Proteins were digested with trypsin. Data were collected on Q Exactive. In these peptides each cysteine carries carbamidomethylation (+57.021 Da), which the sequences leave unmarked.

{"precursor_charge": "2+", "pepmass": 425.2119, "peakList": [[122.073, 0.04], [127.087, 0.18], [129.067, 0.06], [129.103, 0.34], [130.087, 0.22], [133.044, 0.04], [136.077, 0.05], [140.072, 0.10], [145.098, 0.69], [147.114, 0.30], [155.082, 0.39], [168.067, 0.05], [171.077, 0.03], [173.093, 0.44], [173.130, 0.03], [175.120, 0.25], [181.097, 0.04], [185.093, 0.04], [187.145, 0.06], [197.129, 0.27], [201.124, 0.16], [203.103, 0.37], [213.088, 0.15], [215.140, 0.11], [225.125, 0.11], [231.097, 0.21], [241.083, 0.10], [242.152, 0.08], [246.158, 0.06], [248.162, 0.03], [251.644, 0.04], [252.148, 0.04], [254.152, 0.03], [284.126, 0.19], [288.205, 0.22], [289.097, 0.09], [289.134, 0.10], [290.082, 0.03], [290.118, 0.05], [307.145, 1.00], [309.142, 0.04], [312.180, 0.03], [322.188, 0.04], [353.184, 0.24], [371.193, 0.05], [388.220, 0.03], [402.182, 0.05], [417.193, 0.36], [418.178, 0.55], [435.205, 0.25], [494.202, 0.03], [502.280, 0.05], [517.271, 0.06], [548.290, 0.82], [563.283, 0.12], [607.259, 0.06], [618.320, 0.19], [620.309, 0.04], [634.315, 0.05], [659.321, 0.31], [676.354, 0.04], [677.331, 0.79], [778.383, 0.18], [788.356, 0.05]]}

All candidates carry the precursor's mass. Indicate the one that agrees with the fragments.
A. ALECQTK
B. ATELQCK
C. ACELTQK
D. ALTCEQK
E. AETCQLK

(B)

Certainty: 99%
Labelled peaks: y1-H2O at 129.103, y1-NH3 at 130.087, C(cam) immonium at 133.044, a2 at 145.098, y1 at 147.114, b2-H2O at 155.082, b2 at 173.093, internal TE-CO at 203.103, internal TE-H2O at 213.088, internal TE at 231.097, internal LQ at 242.152, b3-H2O at 284.126, internal QC at 289.097, y2-H2O at 289.134, y2-NH3 at 290.118, y2 at 307.145, internal ELQ-H2O at 353.184, internal ELQ at 371.193, internal LQC at 402.182, y3-H2O at 417.193, y3-NH3 at 418.178, y3 at 435.205, y4 at 548.290, y5-H2O at 659.321, y5 at 677.331, y6 at 778.383